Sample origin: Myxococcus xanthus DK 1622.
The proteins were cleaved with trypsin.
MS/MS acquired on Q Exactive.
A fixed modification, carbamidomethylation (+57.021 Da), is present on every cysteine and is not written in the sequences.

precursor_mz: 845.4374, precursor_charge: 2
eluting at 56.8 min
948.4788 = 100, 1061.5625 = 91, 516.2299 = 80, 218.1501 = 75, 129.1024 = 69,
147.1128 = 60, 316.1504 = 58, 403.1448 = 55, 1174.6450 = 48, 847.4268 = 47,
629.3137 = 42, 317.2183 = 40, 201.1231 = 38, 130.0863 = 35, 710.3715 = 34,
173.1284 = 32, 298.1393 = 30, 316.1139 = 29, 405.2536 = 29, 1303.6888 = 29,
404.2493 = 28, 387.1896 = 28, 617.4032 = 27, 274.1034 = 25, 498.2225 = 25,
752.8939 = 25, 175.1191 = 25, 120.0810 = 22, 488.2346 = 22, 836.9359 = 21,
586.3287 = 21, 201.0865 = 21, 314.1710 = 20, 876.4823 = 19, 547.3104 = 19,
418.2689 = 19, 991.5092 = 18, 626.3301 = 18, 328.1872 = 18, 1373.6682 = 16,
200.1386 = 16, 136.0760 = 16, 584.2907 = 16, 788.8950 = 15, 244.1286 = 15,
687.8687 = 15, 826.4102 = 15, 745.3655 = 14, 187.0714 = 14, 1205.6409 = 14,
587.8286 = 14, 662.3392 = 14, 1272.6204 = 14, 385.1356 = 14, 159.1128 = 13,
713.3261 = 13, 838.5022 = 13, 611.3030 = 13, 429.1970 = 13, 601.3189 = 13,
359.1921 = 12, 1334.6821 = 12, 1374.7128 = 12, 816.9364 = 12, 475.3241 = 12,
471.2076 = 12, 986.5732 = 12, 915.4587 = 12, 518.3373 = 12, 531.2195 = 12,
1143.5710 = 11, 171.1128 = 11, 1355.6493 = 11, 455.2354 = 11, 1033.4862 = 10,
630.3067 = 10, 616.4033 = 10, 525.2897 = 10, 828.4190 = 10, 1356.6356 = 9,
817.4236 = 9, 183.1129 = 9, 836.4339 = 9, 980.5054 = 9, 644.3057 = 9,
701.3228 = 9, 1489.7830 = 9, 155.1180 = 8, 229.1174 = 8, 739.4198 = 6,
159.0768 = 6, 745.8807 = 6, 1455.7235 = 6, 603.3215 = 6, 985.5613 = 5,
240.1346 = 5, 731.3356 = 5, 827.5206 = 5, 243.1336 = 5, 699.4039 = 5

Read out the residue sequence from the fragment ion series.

A precursor at m/z 845.4374 with charge 2+ means a neutral mass of 1688.860 Da.

y ladder, starting at 19.018 for water plus a proton, read from the C-terminus:
y1 147.1128: +128.0950 = K
y2 218.1501: +71.0373 = A
y3 317.2183: +99.0682 = V
y4 418.2689: +101.0506 = T
y5 547.3104: +129.0415 = E
y6 710.3715: +163.0611 = Y
y7 847.4268: +137.0553 = H
y8 948.4788: +101.0520 = T
y9 1061.5625: +113.0837 = L/I
y10 1174.6450: +113.0825 = L/I
y11 1303.6888: +129.0438 = E
y12 1374.7128: +71.0240 = A
From the last y ion to the whole peptide (MH+): 315.15 = an open gap

b ladder (N-terminus first), start = proton (1.007):
b2 201.1231: +200.1158 = a gap consistent with L/I + S, or T + V
b3 316.1504: +115.0273 = D
b4 387.1896: +71.0392 = A
b5 516.2299: +129.0403 = E
b6 629.3137: +113.0838 = L/I
b(n) 980.5054: +351.1917 = an open gap
b(n) 1143.5710: +163.0656 = Y
b(n) 1272.6204: +129.0494 = E
b(n) 1373.6682: +101.0478 = T
Beyond the last b ion, up to the whole peptide (MH+, less water): 298.19 = an open gap

Putting the steps together: <200.1158>DAELLTHYETVAK. This is not a full sequence. Read L as L or I.

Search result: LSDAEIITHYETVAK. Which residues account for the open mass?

200.1158 = LS (calculated 200.116)
Whole peptide: calculated 1688.862 Da, measured 1688.860.

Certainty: 99%
Peak identities: [(129.1024, "y1-H2O"), (130.0863, "y1-NH3"), (136.0760, "imm(Y)"), (147.1128, "y1"), (159.0768, "DA-CO internal"), (171.1128, "VA internal"), (173.1284, "a2"), (183.1129, "b2-H2O"), (187.0714, "DA internal"), (200.1386, "y2-H2O"), (201.0865, "AE internal"), (201.1231, "b2"), (218.1501, "y2"), (243.1336, "EI internal"), (274.1034, "SDA internal"), (298.1393, "b3-H2O"), (314.1710, "AEI internal"), (316.1139, "DAE internal"), (316.1504, "b3"), (317.2183, "y3"), (359.1921, "a4"), (387.1896, "b4"), (403.1448, "SDAE internal"), (418.2689, "y4"), (429.1970, "DAEI internal"), (488.2346, "a5"), (498.2225, "b5-H2O"), (516.2299, "b5"), (531.2195, "THYE internal"), (547.3104, "y5"), (587.8286, "y10++"), (601.3189, "a6"), (611.3030, "b6-H2O"), (629.3137, "b6"), (687.8687, "y12++"), (710.3715, "y6"), (788.8950, "y14++"), (836.4339, "p-H2O++"), (847.4268, "y7"), (948.4788, "y8"), (980.5054, "b9"), (1061.5625, "y9"), (1143.5710, "b10"), (1174.6450, "y10"), (1272.6204, "b11"), (1303.6888, "y11"), (1355.6493, "b12-H2O"), (1373.6682, "b12"), (1374.7128, "y12")]